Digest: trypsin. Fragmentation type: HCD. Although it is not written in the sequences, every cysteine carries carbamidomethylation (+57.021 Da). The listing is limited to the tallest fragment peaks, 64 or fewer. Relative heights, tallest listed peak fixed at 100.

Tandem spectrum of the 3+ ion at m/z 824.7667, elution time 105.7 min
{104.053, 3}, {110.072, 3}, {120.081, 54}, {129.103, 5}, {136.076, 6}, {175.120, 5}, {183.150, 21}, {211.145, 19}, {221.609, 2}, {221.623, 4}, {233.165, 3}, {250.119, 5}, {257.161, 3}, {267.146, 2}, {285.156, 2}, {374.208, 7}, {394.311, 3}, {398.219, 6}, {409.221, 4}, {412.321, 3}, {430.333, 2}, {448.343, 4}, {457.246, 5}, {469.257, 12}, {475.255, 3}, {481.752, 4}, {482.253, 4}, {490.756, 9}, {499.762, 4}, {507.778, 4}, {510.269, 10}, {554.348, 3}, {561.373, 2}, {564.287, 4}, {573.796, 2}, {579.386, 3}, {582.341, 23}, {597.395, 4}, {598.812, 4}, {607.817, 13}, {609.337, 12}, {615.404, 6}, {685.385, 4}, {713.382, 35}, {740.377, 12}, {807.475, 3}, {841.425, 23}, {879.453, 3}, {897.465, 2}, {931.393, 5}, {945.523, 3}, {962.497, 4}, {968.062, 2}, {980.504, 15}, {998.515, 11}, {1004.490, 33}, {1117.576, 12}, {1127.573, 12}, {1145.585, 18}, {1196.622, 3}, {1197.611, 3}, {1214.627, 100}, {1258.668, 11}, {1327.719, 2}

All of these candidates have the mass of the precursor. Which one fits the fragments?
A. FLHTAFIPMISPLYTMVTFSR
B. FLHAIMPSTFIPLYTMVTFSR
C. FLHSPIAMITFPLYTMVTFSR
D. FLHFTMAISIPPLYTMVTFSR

FLHAIMPSTFIPLYTMVTFSR, labeled B. The number of matched b and y ions is 12 for A, 20 for B, 13 for C and 12 for D.

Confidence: high
Fragment annotation: 104.053 -> imm M, 110.072 -> imm H, 120.081 -> imm F, 136.076 -> imm Y, 175.120 -> y1, 183.150 -> int IP-CO, 211.145 -> int IP, 233.165 -> a2, 374.208 -> int PLY, 398.219 -> b3, 409.221 -> y3, 469.257 -> b4, 475.255 -> int PLYT, 490.756 -> b9-H2O^2, 499.762 -> b9^2, 510.269 -> y4, 554.348 -> a5, 564.287 -> b10-H2O^2, 582.341 -> b5, 598.812 -> y10-H2O^2, 607.817 -> y10^2, 609.337 -> y5, 685.385 -> a6, 713.382 -> b6, 740.377 -> y6, 841.425 -> y7, 879.453 -> b8-H2O, 897.465 -> b8, 980.504 -> b9-H2O, 998.515 -> b9, 1004.490 -> y8, 1117.576 -> y9, 1127.573 -> b10-H2O, 1145.585 -> b10, 1196.622 -> y10-H2O, 1197.611 -> y10-NH3, 1214.627 -> y10, 1258.668 -> b11, 1327.719 -> y11